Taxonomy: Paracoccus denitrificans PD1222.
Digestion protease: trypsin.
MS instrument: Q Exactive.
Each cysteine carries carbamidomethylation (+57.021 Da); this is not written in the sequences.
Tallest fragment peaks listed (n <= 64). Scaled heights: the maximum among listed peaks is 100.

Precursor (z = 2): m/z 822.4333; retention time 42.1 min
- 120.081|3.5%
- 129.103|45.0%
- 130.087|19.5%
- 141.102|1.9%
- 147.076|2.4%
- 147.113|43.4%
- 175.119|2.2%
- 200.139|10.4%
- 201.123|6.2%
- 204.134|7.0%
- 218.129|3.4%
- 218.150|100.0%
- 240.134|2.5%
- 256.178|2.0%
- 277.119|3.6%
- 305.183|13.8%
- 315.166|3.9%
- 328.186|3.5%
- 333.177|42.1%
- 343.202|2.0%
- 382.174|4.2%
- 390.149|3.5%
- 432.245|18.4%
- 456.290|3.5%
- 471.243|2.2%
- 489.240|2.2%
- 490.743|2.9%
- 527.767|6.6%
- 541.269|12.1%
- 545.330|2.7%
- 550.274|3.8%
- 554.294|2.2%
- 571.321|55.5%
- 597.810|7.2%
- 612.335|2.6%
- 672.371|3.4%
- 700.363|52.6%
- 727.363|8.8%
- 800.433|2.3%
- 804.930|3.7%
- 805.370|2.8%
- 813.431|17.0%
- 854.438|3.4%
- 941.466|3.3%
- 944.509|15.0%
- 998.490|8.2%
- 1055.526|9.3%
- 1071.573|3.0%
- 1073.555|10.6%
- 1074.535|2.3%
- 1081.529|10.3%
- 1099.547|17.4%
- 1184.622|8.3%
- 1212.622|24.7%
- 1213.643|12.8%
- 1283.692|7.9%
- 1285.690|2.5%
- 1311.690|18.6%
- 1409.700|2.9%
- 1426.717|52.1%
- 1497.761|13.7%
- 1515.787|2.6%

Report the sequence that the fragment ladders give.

The neutral mass is 1642.852 Da for the 2+ precursor at m/z 822.4333.

y ions, from the C-terminus, starting at water plus a proton (19.018):
y1 147.113: +128.095 = K
y2 218.150: +71.037 = A
y3 333.177: +115.027 = D
y4 432.245: +99.068 = V
y5 545.330: +113.085 = L/I
y(n) 944.509: +399.179 = a stretch that the mass alone does not identify
y(n) 1073.555: +129.046 = E
Final y -> MH+: 570.30 = a stretch that the mass alone does not identify

b series, N-terminal end first, starting from the mass of a proton (1.007):
b2 256.178: +255.171 = maybe R + V; order not shown
b4 456.290: +200.112 = maybe L/I + S, or T + V; order not shown
b5 571.321: +115.031 = D
b6 700.363: +129.042 = E
b8 854.438: +154.075 = maybe G + P; order not shown
b9 941.466: +87.028 = S
b10 998.490: +57.024 = G
b11 1099.547: +101.057 = T
b12 1212.622: +113.075 = L/I
b13 1311.690: +99.068 = V
b14 1426.717: +115.027 = D
b15 1497.761: +71.044 = A
Step from the last b ion to MH+ less water: 128.09 = K

Partial sequence: [255.171][200.112]DE[154.075]SGTLVDAK. Leu and Ile weigh the same, so both are written L.

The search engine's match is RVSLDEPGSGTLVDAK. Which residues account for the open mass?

RV weighs 255.170, for the gap of 255.171.
SL weighs 200.116, for the gap of 200.112.
PG weighs 154.074, for the gap of 154.075.
Peptide mass: 1642.853 Da (calculated).

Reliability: confident, 99%
Peak assignments: 129.103 (y1-18) | 130.087 (y1-17) | 147.113 (y1) | 200.139 (y2-18) | 201.123 (y2-17) | 218.150 (y2) | 256.178 (b2) | 315.166 (y3-18) | 328.186 (LVD internal) | 333.177 (y3) | 432.245 (y4) | 456.290 (b4) | 471.243 (b9(2+)) | 490.743 (b10-18(2+)) | 541.269 (b11-18(2+)) | 545.330 (y5) | 550.274 (b11(2+)) | 554.294 (b5-17) | 571.321 (b5) | 597.810 (b12-18(2+)) | 672.371 (a6) | 700.363 (b6) | 813.431 (precursor-18(2+)) | 854.438 (b8) | 941.466 (b9) | 944.509 (y10) | 998.490 (b10) | 1055.526 (y11-18) | 1073.555 (y11) | 1081.529 (b11-18) | 1099.547 (b11) | 1184.622 (a12) | 1212.622 (b12) | 1283.692 (a13) | 1311.690 (b13) | 1409.700 (b14-17) | 1426.717 (b14) | 1497.761 (b15)